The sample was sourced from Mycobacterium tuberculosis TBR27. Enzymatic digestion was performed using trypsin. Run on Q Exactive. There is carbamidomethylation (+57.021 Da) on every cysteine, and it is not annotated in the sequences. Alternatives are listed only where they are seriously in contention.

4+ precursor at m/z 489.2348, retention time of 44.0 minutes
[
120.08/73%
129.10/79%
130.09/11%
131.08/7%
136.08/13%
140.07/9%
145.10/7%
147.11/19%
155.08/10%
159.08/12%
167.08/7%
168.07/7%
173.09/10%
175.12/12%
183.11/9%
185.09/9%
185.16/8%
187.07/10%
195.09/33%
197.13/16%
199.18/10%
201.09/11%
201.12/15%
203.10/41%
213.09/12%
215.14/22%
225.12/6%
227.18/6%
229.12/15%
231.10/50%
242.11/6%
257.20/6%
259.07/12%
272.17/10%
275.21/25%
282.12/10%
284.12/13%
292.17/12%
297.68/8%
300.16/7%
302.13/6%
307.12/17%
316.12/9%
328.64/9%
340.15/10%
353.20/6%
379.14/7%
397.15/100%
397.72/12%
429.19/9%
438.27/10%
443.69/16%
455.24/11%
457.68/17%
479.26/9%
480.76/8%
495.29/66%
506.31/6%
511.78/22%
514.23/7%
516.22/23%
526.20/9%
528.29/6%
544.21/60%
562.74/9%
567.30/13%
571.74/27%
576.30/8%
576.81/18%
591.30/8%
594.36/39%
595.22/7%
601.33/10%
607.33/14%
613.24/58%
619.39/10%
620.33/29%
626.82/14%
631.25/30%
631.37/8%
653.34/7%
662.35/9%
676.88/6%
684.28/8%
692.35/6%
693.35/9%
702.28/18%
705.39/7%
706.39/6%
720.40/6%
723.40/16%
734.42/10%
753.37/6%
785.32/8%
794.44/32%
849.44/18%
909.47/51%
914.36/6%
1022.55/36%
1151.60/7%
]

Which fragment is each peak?
147.11  y1 +K
275.21  y2 +K
438.27  y3 +Y
495.29  y4 +G
594.36  y5 +V
297.68  y5++
723.40  y6 +E
794.44  y7 +A
397.72  y7++
909.47  y8 +D
455.24  y8++
1022.55  y9 +L
511.78  y9++
1151.60  y10 +E
576.30  y10++
626.82  y11++ +T
662.35  y12++ +A
195.09  b2 +HG
282.12  b3 +S
397.15  b4 +D
544.21  b5 +F
631.25  b6 +S
702.28  b7 +A
129.10  y1-H2O
130.09  y1-NH3
257.20  y2-H2O
705.39  y6-H2O
353.20  y6-H2O++
567.30  y10-H2O++
653.34  y12-H2O++
379.14  b4-H2O
526.20  b5-H2O
613.24  b6-H2O
307.12  b6-H2O++
684.28  b7-H2O
785.32  b8-H2O
914.36  b9-H2O
457.68  b9-H2O++
514.23  b10-H2O++
571.74  b11-H2O++
516.22  a5
131.08  int SA-CO
145.10  int AT-CO
155.08  int AT-H2O
159.08  int SA
173.09  int AT
187.07  int DA
201.09  int AE
201.12  int LD-CO
203.10  int TE-CO
213.09  int TE-H2O
229.12  int LD
231.10  int TE
284.12  int ATE-H2O
292.17  int YK
300.16  int LDA
302.13  int ATE
316.12  int DAE
120.08  imm F
136.08  imm Y
706.39  y6-H2O isotope

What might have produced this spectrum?
HGSDFSATELDAEVGYKK (99%)
Probably co-isolated: KDDIAFLR, charge 2, m/z 489.27; its peaks: y1 175.12, y4 506.31, y5 619.39, y6 734.42, y7 849.44